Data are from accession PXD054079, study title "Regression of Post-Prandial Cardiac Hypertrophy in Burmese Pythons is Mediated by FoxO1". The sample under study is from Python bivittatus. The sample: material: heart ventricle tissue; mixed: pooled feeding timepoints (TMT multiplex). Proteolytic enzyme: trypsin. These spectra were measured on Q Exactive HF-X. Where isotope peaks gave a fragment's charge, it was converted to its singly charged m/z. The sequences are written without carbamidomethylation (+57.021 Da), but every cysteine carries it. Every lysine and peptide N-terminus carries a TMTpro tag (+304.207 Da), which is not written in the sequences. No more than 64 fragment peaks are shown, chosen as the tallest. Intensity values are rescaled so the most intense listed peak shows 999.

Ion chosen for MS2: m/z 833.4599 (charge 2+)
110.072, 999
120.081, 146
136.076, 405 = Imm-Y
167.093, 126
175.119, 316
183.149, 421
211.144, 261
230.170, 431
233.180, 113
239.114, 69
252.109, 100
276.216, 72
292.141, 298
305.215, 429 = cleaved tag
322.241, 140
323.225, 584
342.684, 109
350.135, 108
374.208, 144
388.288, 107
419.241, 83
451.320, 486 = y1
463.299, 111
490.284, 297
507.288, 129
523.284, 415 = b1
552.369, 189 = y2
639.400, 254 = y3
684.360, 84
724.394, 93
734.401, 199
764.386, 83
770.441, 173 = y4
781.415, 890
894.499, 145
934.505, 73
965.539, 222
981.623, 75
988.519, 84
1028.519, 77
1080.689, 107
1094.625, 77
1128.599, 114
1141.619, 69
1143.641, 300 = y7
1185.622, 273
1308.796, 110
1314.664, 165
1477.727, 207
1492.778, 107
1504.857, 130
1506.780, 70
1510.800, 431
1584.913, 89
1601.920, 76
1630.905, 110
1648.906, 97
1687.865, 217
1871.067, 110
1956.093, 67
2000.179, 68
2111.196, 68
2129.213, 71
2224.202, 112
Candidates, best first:
  W(diox)PLYMSTK: 90%
Error: -2.4 ppm; Backbone bonds with an ion: 5 of 7; Measured neutral mass: 1664.905 Da; Order taken from the database: P2-Y4